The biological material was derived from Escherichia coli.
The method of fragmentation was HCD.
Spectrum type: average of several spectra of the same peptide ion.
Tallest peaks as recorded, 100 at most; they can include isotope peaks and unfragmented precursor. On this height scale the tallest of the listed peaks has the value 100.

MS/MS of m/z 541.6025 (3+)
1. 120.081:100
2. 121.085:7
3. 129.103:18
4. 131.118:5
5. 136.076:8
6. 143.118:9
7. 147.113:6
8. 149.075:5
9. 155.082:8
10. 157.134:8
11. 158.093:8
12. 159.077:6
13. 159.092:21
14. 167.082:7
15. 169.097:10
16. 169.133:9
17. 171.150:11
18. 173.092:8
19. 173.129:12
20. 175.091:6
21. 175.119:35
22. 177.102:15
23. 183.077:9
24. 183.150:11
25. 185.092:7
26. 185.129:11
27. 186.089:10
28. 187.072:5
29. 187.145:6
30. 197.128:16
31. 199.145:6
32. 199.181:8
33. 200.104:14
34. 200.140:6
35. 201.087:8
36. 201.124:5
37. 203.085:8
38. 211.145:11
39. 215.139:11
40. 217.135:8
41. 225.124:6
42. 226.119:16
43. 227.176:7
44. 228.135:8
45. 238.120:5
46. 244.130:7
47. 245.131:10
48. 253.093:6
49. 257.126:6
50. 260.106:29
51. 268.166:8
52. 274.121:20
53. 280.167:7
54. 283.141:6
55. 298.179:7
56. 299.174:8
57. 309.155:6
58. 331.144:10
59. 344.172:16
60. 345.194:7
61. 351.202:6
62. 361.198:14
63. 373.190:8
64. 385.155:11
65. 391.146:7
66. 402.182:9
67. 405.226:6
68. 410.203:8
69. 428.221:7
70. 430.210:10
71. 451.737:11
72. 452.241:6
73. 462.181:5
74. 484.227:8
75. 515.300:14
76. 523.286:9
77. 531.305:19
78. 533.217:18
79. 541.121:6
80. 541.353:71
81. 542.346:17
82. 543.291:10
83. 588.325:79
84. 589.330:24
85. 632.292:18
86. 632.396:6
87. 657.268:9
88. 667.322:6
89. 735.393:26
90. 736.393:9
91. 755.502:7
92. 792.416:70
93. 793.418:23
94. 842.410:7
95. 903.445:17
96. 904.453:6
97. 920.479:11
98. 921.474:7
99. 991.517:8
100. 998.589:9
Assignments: Imm-F 120.08, Imm-F isotope 121.09, y1-NH3 158.09, Imm-W 159.09, int MA-CO 175.09, y1 175.12, int QG 186.09, int AQ 200.10, int MA 203.09, int GGI 228.14, int AQG 257.13, b2 260.11, int MAA 274.12, int VAQ 299.17, int QMA 331.14, y2-NH3 344.17, y2 361.20, int MAAV 373.19, b3 391.15, int QMAA 402.18, b4 462.18, y4 531.31, b5 533.22, y5 588.33, y5 isotope 589.33, b6 632.29, y6 735.39, y6 isotope 736.39, y7 792.42, y7 isotope 793.42, y8-NH3 903.45, y8-NH3 isotope 904.45, y8 920.48, y8 isotope 921.47, y9 991.52
Peptide matches:
1. MQMAAVAQGFGGIWR | very high
Modifications: none; Molecular formula: C72H111N21O18S2; Theoretical neutral mass: 1621.7857 Da; Cleavages seen: 12 of 14; Order not shown by the fragments: M1-Q2, G12-I13